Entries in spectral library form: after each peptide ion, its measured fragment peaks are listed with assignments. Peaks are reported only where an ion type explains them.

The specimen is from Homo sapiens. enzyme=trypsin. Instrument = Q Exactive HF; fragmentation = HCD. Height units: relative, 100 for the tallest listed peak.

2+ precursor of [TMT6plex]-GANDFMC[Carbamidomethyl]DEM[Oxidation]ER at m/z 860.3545
112.087 8 immonium R-NH3
120.081 14 immonium F
133.043 10 immonium C(cam)
158.092 17 y1-NH3
175.119 75 y1
230.170 77 intact tag
259.197 7 a1
276.065 10 internal C[Carbamidomethyl]D
286.151 6 y2-H2O
287.135 7 y2-NH3
287.191 17 b1
304.161 13 y2
330.233 17 a2
358.228 15 b2
387.199 19 y3-CH4SO
405.108 8 internal C[Carbamidomethyl]DE
472.272 16 b3
516.241 54 y4-CH4SO
587.299 100 b4
631.268 6 y5-CH4SO
706.372 13 a5
734.367 53 b5
828.353 44 parent-CH4SO++
837.412 12 a6
865.407 34 b6
922.339 6 y7-CH4SO
997.442 7 a7
1025.440 8 b7
1069.408 39 y8-CH4SO
1140.465 36 b8
1241.514 7 a9
1269.509 11 b9
Estimated confidence: secure

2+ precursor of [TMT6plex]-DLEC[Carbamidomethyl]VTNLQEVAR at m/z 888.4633
112.087 6 immonium R-NH3
133.043 8 immonium C(cam)
158.092 14 y1-NH3
175.119 59 y1
183.113 5 internal VT-H2O
201.123 5 internal VT
216.098 12 internal TN
229.129 12 y2-NH3
230.170 38 intact tag
242.150 7 internal LQ
246.156 9 y2
258.108 10 internal QE
329.182 6 internal TNL
339.166 6 internal QEV-H2O
345.197 100 b1
345.224 26 y3
357.177 6 internal QEV
371.193 6 internal LQE
430.286 22 a2
458.281 28 b2
474.267 8 y4
559.329 16 a3
587.324 43 b3
602.326 7 y5
715.410 10 y6
719.359 21 a4
747.354 51 b4
812.428 6 y7-NH3
818.428 12 a5
829.452 8 y7
846.423 31 b5
929.461 11 b6-H2O
930.503 18 y8
947.471 15 b6
1029.568 11 y9
1043.501 5 b7-H2O
1061.513 26 b7
1174.599 9 b8
1189.600 19 y10
1318.643 13 y11
Estimated confidence: secure

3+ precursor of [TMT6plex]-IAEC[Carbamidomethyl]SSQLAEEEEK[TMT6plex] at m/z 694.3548
133.043 27 immonium C(cam)
157.134 7 internal LA-CO
173.092 13 internal AE-CO
185.128 14 internal LA
198.087 9 internal SQ-H2O
201.087 25 internal AE
216.098 19 internal SQ
230.170 77 intact tag
231.098 7 internal EE-CO
241.082 27 internal EE-H2O
259.092 12 internal EE
315.259 12 a1
343.254 33 b1
376.275 89 y1
414.291 46 b2
487.307 16 y2-H2O
505.318 77 y2
515.339 9 a3
543.334 100 b3
616.350 17 y3-H2O
634.361 61 y3
675.369 19 a4
703.364 67 b4
745.393 17 y4-H2O
762.402 18 a5
763.403 52 y4
772.386 24 b5-H2O
790.396 54 b5
849.433 13 a6
859.418 39 b6-H2O
874.435 20 y5-H2O
877.428 34 b6
892.446 42 y5
963.483 37 y6
977.492 28 a7
987.476 22 b7-H2O
1005.487 79 b7
1076.567 9 y7
1118.572 9 b8
Estimated confidence: secure

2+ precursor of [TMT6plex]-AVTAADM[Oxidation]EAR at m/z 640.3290
112.087 8 immonium R-NH3
158.092 17 y1-NH3
175.119 43 y1
229.129 12 y2-NH3
230.170 100 intact tag
246.156 51 y2
273.212 19 a1
301.207 38 b1
357.187 5 y3-H2O
372.281 11 a2
375.198 5 y3
400.275 21 b2
458.235 42 y4-CH4SO
483.313 4 b3-H2O
501.323 16 b3
572.360 24 b4
608.329 51 parent-CH4SO++
615.401 3 a5
643.397 16 b5
644.299 4 y6-CH4SO
715.336 7 y7-CH4SO
730.427 8 a6
758.424 47 b6
816.383 10 y8-CH4SO
841.460 10 b7-CH4SO
915.453 12 y9-CH4SO
970.506 7 b8-CH4SO
Estimated confidence: secure

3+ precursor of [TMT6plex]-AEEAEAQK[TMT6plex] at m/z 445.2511
230.170 100 intact tag
244.157 8 y2-NH3++
273.212 10 a1
301.207 19 b1
376.276 80 y1
402.255 13 a2
430.250 42 b2
486.324 6 y2-H2O
487.308 39 y2-NH3
504.334 29 y2
531.298 27 a3
559.293 99 b3
575.372 19 y3
602.335 13 a4
630.329 48 b4
731.377 13 a5
759.372 29 b5
Estimated confidence: secure

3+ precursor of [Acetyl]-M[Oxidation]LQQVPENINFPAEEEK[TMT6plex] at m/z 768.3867
120.081 28 immonium F
141.102 16 internal PA-CO
162.058 6 a1
169.097 18 internal PA
190.053 100 b1
199.108 11 internal PE-CO
200.139 12 internal QV-CO
227.103 23 internal PE
228.134 10 internal QV
230.170 29 intact tag
234.124 4 internal NF-CO
242.150 33 internal LQ
244.093 3 internal EN
257.124 12 internal QQ
262.119 3 internal NF
298.140 8 internal PAE
303.137 12 b2
341.146 46 internal PEN
342.177 3 internal NIN
356.193 3 internal QQV
367.198 4 b3-CH4SO
370.208 22 internal LQQ
376.276 38 y1
427.182 3 internal PAEE
431.196 8 b3
454.229 13 internal QVPE
466.250 5 y6++
469.277 5 internal LQQV
487.308 4 y2-H2O
495.256 6 b4-CH4SO
505.318 29 y2
559.255 14 b4
568.273 9 internal PENIN
594.325 4 b5-CH4SO
616.350 6 y3-H2O
634.361 28 y3
658.323 8 b5
715.341 8 internal PENINF
745.393 7 y4-H2O
763.403 25 y4
834.440 26 y5
913.484 4 y6-H2O
931.493 69 y6
1078.562 7 y7
1192.606 4 y8
Estimated confidence: secure